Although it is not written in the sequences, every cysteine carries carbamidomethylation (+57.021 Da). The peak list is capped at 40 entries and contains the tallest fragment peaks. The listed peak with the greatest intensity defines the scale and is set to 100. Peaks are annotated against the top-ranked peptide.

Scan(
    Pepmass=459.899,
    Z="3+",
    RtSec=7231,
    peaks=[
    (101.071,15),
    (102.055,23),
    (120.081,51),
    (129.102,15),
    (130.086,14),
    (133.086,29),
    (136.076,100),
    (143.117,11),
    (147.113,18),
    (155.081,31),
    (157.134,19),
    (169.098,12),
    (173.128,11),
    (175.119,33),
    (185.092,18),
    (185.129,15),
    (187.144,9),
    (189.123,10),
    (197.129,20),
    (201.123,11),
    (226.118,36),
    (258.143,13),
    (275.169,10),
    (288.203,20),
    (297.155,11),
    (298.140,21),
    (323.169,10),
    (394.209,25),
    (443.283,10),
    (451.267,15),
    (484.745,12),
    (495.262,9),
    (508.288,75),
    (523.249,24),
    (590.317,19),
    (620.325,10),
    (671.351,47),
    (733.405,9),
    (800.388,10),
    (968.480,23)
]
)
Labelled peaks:
  175.119 y1
  288.203 y2
  451.267 y3
  508.288 y4
  671.351 y5
  800.388 y6
  968.480 y8
  484.745 y8^2
  185.092 b2
  155.081 int. PG
  169.098 int. AP
  226.118 int. APG
  297.155 int. APGA
  298.140 int. PAE
  323.169 int. PGAP
  394.209 int. PGAPA
  523.249 int. PGAPAE
  102.055 Imm-E
  136.076 Imm-Y
Proposed peptides:
1. [Acetyl]-AAPGAPAEYGYIR | near certain, 99%
Elemental formula: C63H92N16O19
Explained intensity: 63%
Backbone bonds with an ion: 8 of 12
Protein: Plakophilin-2 (PKP2, Q99959)
Taxon: Homo sapiens
Stretches of unproven order: A1-A2, P3-A5, P6-A7

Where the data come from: The material is from Homo sapiens. Experimental condition: material: colorectal tissue, microdissected cells (FFPE); clinical group: adenoma. Proteins were subjected to digestion with trypsin. Fragmentation technique: HCD.